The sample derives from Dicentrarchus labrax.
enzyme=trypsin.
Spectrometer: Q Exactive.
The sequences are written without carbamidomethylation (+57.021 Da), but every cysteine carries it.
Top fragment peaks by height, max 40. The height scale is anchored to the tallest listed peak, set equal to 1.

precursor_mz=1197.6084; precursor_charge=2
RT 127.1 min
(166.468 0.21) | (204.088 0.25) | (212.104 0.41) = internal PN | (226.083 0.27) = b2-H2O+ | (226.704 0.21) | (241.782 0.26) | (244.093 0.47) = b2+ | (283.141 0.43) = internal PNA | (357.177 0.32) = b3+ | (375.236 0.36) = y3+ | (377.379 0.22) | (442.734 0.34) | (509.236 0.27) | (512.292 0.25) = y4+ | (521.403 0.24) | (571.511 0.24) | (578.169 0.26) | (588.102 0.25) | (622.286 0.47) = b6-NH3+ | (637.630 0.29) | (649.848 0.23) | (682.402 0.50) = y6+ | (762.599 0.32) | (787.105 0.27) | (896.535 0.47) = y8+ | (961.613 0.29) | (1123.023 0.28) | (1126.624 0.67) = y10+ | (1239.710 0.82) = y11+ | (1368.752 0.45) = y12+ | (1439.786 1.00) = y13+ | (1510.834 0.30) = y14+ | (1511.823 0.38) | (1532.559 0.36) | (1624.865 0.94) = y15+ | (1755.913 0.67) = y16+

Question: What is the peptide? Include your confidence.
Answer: QDLPNAMNAAELTETLGLHSLR (99%)

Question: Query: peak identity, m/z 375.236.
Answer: m/z 375.236 corresponds to y3+, i.e. the last 3 residues (SLR), charge 1+.

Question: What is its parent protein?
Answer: ADP-ribosylation factor (arf1, K4RH60), residues 127 to 148; it is shared, with other genes numbering 1.

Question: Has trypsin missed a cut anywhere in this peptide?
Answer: There are none.

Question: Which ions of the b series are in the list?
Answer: b2 and b3.